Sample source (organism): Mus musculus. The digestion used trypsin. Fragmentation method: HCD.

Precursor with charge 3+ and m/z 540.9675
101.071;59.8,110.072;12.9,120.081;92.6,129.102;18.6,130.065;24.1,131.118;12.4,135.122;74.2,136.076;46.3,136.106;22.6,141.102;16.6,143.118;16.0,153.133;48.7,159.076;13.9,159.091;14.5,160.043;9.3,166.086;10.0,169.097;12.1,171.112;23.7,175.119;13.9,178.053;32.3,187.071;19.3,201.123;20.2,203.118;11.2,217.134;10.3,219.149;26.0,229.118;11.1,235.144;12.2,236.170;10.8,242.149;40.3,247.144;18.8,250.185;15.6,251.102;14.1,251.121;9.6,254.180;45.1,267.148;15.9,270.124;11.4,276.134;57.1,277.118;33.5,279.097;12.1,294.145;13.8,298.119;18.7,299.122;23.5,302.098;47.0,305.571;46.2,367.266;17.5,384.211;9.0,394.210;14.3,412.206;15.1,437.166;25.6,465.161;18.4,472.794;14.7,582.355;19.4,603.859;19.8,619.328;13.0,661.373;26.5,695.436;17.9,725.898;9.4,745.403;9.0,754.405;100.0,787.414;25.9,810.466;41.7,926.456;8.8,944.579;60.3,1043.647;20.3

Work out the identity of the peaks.
153.133: y1+
254.180: y2+
367.266: y3+
582.355: y5+
695.436: y6+
810.466: y7+
944.579: y8+
472.794: y8++
1043.647: y9+
603.859: y10++
661.373: y11++
725.898: y12++
754.405: y13++
171.112: b2+
926.456: b8+
135.122: y1-H2O+
136.106: y1-NH3+
236.170: y2-H2O+
745.403: y13-H2O++
143.118: a2+
302.098: int(GED)
465.161: int(GEDY)
101.071: imm Q
136.076: imm Y

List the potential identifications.
IGEDYVK[Label:13C(6)]DLSQLTK[Label:13C(6)] (confident, 99%)

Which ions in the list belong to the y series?
y1, y2, y3, y5, y6, y7, y8, y9, y10, y11, y12 and y13.

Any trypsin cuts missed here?
No site was missed.

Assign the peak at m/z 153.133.
At m/z 153.133: y1+, corresponding to the last residue (K), charge 1+.

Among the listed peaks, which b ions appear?
b2 and b8.